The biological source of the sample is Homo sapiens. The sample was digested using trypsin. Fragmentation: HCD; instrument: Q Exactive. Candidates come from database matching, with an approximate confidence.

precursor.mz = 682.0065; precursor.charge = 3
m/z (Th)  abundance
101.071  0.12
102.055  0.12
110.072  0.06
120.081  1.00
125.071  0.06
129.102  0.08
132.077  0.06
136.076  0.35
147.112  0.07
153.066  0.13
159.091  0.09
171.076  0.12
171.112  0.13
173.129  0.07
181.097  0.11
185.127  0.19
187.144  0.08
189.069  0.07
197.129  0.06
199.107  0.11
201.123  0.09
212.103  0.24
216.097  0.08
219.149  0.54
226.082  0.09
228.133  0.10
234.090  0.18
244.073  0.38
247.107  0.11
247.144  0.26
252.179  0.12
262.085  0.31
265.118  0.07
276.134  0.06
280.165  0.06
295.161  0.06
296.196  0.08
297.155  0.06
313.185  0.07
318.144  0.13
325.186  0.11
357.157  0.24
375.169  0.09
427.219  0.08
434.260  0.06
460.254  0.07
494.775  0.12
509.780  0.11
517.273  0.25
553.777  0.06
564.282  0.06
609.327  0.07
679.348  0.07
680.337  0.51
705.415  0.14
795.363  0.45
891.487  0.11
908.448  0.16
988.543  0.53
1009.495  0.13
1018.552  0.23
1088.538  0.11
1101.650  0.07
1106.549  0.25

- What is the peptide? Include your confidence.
  #1 FVYTALNEPTIDYGFQR(+10) (99%)

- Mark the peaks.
    101.071 imm Q
  102.055 imm E
  120.081 imm F
  136.076 imm Y
  171.112 internal-PT-CO
  181.097 internal-PT-H2O
  185.127 y1
  199.107 internal-PT
  219.149 a2
  228.133 internal-LN
  247.107 internal-YT-H2O
  247.144 b2
  265.118 internal-YT
  276.134 internal-FQ
  313.185 y2
  427.219 internal-PTID
  460.254 y3
  517.273 y4
  553.777 y9++
  564.282 b5-H2O
  680.337 y5
  795.363 y6
  908.448 y7
  1009.495 y8
  1088.538 y9-H2O
  1106.549 y9

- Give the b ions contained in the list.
  b2.

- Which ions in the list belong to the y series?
  y1, y2, y3, y4, y5, y6, y7, y8 and y9.

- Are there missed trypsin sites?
  None.